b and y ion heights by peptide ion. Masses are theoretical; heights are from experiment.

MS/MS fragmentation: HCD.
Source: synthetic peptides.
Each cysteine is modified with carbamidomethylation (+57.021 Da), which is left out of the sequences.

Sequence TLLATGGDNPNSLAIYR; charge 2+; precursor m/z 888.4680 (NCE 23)
175.119 15 y1
215.139 45 b2
328.223 52 b3
338.182 48 y2
399.260 36 b4
451.266 30 y3
500.308 18 b5
522.303 45 y4
557.329 9 b6
614.351 6 b7
635.388 9 y5
638.818 3 y12²⁺
689.341 36 y13²⁺
722.420 9 y6
724.860 52 y14²⁺
729.378 9 b8
781.402 85 y15²⁺
836.462 3 y7
843.421 24 b9
933.515 85 y8
1047.558 33 y9
1054.516 3 b11
1141.548 3 b12
1162.585 15 y10
1219.607 42 y11
1254.632 9 b13
1276.628 100 y12
1325.670 9 b14
1377.676 88 y13
1438.754 12 b15
1448.713 42 y14
1561.797 12 y15

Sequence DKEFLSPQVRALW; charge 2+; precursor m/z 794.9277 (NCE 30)
205.097 19 y1
244.129 25 b2
373.172 33 b3
520.240 21 b4
545.319 13 y4
633.324 21 b5
636.341 9 b11²⁺
644.388 4 y5
692.883 17 b12²⁺
720.356 14 b6
737.414 10 y12²⁺
772.446 4 y6
869.499 88 y7
956.531 100 y8
1069.615 45 y9
1216.684 41 y10
1345.726 30 y11

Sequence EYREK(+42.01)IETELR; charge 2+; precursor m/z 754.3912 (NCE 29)
175.119 16 y1
288.203 43 y2
417.246 1 y3
449.214 4 b3
518.293 10 y4
578.257 1 b4
608.338 3 y9²⁺
647.336 9 y5
689.870 100 y10²⁺
748.362 2 b5
760.420 8 y6
861.446 5 b6
930.525 7 y7
990.489 11 b7
1059.568 7 y8
1091.537 6 b8
1220.579 41 b9
1333.663 11 b10

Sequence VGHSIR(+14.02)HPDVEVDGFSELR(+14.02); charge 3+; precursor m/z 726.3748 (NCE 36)
189.135 89 y1
294.156 25 b3
302.219 47 y2
381.188 11 b4
401.228 11 b7²⁺
431.261 4 y3
494.272 4 b5
507.267 99 b9²⁺
518.293 22 y4
556.802 21 b10²⁺
621.323 50 b11²⁺
664.389 17 b6
665.362 14 y5
670.857 4 b12²⁺
722.383 100 y6
728.371 15 b13²⁺
756.881 5 b14²⁺
801.448 41 b7
837.410 89 y7
842.426 11 y14²⁺
898.968 26 y15²⁺
936.479 51 y8
942.484 66 y16²⁺
1013.528 12 b9
1039.524 4 y18²⁺
1065.521 46 y9
1164.589 25 y10
1241.639 4 b11
1279.616 5 y11
1376.669 10 y12

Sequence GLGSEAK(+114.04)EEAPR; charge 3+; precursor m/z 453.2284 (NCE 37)
171.113 28 b2
175.119 26 y1
228.134 5 b3
272.172 39 y2
343.209 54 y3
422.220 9 y6²⁺
457.738 5 y7²⁺
472.251 50 y4
601.294 100 y5
843.432 42 y6
914.469 37 y7
1043.512 7 y8

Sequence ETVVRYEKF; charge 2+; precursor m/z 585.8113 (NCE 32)
166.086 77 y1
231.098 64 b2
294.181 79 y2
330.166 19 b3
371.698 1 y5²⁺
423.224 6 y3
429.234 2 b4
470.766 28 y7²⁺
503.272 62 b8²⁺
521.290 42 y8²⁺
585.336 31 b5
742.388 52 y5
748.399 30 b6
841.457 100 y6
877.441 100 b7
940.525 100 y7
1005.536 47 b8
1041.573 19 y8

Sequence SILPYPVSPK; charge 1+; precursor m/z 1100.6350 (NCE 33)
147.113 7 y1
201.123 14 b2
244.166 25 y2
314.207 10 b3
331.198 34 y3
411.260 12 b4
527.319 100 y5
574.324 3 b5
671.376 3 b6
690.382 7 y6
787.435 52 y7
900.519 15 y8

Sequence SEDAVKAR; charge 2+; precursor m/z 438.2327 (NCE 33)
175.119 16 y1
217.082 39 b2
246.156 15 y2
272.682 12 y5²⁺
330.195 13 y6²⁺
332.109 25 b3
374.251 35 y3
403.146 10 b4
473.319 34 y4
544.357 40 y5
659.383 100 y6

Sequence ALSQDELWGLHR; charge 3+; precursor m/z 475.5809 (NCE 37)
156.593 2 y2²⁺
175.119 38 y1
185.128 20 b2
241.645 2 y4²⁺
312.178 24 y2
334.685 4 y5²⁺
391.227 1 y6²⁺
425.262 12 y3
455.748 1 y7²⁺
482.283 100 y4
515.246 1 b5
644.289 1 b6
668.363 92 y5
781.447 33 y6
910.489 21 y7
1025.516 41 y8
1153.575 1 y9

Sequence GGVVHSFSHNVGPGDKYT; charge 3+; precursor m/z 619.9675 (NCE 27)
120.066 11 y1
214.119 33 b3
283.129 27 y2
313.187 7 b4
340.666 4 y6²⁺
411.224 7 y3
450.246 13 b5
454.722 33 b9²⁺
511.744 100 b10²⁺
537.278 7 b6
544.262 4 y10²⁺
561.278 53 b11²⁺
587.778 4 y11²⁺
589.789 36 b12²⁺
661.312 2 y12²⁺
666.826 7 b14²⁺
680.325 20 y6
684.346 2 b7
704.828 20 y13²⁺
724.339 27 b15²⁺
737.346 47 y7
771.378 7 b8
773.358 27 y14²⁺
788.387 20 b16²⁺
822.892 9 y15²⁺
869.918 4 b17²⁺
908.437 7 b9
950.458 7 y9
1022.480 4 b10
1121.549 7 b11
1178.570 4 b12

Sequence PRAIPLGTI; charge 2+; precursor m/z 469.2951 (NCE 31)
132.102 49 y1
219.645 4 b4²⁺
233.150 42 y2
254.161 5 b2
268.171 48 b5²⁺
290.171 5 y3
324.713 3 b6²⁺
325.198 12 b3
353.224 7 b7²⁺
403.748 4 b8²⁺
438.282 81 b4
500.308 12 y5
535.335 7 b5
648.419 80 b6
705.441 100 b7
806.488 23 b8

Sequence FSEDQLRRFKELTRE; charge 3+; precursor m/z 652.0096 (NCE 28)
148.060 100 y1
235.108 13 b2
479.177 9 b4
516.765 44 b8²⁺
518.293 26 y4
539.804 22 y8²⁺
590.299 9 b9²⁺
617.854 4 y9²⁺
654.346 17 b10²⁺
718.868 30 b11²⁺
738.426 4 y11²⁺
775.431 17 y6
860.460 4 y13²⁺
876.421 9 b7
922.499 13 y7

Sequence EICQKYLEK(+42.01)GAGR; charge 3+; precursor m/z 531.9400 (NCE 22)
232.140 5 y2
243.134 10 b2
265.656 14 y5²⁺
303.178 6 y3
330.177 12 y6²⁺
360.199 57 y4
386.719 9 y7²⁺
403.165 2 b3
411.694 3 b6²⁺
468.251 6 y8²⁺
530.305 33 y5
532.298 60 y9²⁺
596.328 33 y10²⁺
617.810 4 b9²⁺
646.321 1 b10²⁺
659.347 27 y6
676.343 100 y11²⁺
732.885 1 y12²⁺
772.431 4 y7
822.381 4 b6
935.466 3 b7
1064.508 5 b8

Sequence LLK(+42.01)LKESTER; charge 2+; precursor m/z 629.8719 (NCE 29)
175.119 15 y1
227.175 8 b2
304.162 1 y2
397.281 56 b3
405.209 3 y3
431.735 2 y7²⁺
492.241 17 y4
510.365 9 b4
516.788 100 y8²⁺
573.330 51 y9²⁺
621.284 28 y5
749.379 53 y6
767.503 5 b6
862.463 64 y7
1032.568 34 y8
1084.625 2 b9
1145.652 1 y9